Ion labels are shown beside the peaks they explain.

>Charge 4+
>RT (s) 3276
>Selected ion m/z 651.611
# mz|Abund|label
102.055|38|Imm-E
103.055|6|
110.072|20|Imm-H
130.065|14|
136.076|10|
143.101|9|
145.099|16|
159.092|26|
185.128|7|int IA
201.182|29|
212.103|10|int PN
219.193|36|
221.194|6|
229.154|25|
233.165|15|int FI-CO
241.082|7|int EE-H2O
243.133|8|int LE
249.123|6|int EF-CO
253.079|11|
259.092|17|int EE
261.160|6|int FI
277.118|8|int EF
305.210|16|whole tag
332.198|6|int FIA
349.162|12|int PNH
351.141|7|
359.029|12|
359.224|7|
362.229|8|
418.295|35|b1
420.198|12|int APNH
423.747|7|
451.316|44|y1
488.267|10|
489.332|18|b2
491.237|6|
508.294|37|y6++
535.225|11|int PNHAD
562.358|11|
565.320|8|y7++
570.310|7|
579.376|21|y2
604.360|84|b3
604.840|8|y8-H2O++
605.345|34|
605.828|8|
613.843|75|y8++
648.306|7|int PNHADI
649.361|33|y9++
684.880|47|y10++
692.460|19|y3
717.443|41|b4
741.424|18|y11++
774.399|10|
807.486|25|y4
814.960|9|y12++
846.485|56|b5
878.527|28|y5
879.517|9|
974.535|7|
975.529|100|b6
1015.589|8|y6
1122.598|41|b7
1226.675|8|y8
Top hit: [+304.2054]-LADLEEFIAAPNHADIQK[+304.2054]
Conf.: 99%
Calculated monoisotopic mass: 2602.4216 Da; Cleavages seen: 17 of 17; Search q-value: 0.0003; Neutral mass: 2602.415 Da; Residues the ladder does not order: none

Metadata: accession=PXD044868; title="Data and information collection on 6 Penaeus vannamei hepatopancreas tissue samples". organism=Penaeus vannamei. Sample conditions: material: hepatopancreas; treatment: white spot syndrome virus infection; time: 12 h post infection. Proteins were cut into peptides with trypsin. Tandem mass spectra were obtained on Q Exactive HF.